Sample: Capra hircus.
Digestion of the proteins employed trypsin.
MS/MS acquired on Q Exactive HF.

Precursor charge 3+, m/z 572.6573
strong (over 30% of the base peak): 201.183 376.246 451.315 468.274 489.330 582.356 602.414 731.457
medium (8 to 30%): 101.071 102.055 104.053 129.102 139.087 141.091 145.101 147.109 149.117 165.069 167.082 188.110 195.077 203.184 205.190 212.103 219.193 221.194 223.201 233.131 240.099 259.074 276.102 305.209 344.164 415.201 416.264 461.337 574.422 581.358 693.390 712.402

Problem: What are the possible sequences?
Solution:
* [iTRAQ8plex]-ALLEM[Oxidation]QQMK[iTRAQ8plex]	high

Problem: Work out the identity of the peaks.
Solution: 451.315 (y1) | 582.356 (y2) | 376.246 (b1) | 489.330 (b2) | 602.414 (b3) | 731.457 (b4) | 693.390 (y3-NH3) | 461.337 (a2) | 574.422 (a3) | 276.102 (internal M[Oxidation]Q) | 101.071 (imm. Q) | 102.055 (imm. E) | 104.053 (imm. M) | 305.209 (whole tag)